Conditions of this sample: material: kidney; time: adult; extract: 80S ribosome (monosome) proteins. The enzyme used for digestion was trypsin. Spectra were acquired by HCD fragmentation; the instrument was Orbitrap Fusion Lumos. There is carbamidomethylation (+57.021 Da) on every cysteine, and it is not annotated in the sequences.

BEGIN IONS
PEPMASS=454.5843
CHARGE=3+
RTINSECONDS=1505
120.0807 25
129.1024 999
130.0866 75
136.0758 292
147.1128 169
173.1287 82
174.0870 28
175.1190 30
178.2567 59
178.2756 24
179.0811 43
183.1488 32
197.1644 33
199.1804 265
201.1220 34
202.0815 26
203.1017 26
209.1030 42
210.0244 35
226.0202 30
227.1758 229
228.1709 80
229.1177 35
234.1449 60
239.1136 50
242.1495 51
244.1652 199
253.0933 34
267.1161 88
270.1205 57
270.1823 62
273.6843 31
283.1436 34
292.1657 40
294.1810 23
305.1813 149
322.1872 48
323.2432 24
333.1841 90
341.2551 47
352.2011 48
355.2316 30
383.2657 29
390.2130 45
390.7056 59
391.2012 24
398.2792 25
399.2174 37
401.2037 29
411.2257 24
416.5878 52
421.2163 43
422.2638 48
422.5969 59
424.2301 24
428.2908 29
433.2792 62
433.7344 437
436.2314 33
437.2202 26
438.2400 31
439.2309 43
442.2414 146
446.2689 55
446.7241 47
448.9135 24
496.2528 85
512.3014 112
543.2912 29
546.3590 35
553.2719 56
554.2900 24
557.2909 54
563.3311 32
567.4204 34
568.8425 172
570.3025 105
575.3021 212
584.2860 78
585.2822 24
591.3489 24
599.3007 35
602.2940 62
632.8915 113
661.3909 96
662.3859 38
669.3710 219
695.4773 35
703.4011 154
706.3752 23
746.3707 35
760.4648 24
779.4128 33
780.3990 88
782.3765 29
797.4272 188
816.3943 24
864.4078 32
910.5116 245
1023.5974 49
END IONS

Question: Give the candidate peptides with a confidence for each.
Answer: HTLSYVDIKTGK - 99%

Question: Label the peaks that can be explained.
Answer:
129.1024 y1-H2O
136.0758 imm Y
147.1128 y1
305.1813 y3
661.3909 y6
584.2860 b5-H2O
130.0866 y1-NH3
602.2940 b5
433.2792 y4
239.1136 b2
322.1872 y6-H2O++
352.2011 b3
439.2309 b4
421.2163 b4-H2O
546.3590 y5
273.6843 y5++
816.3943 b7
760.4648 y7
448.9135 precursor-NH3+++

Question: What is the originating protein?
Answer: Succinate dehydrogenase [ubiquinone] flavoprotein subunit, mitochondrial (Sdha, Q8K2B3), residues 625 to 636.

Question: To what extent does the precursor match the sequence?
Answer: Expected m/z 454.5856; deviation -2.9 ppm.

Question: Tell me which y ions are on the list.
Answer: y1, y3, y4, y5, y6 and y7.

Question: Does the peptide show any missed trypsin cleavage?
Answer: Total missed: 1 (after K9).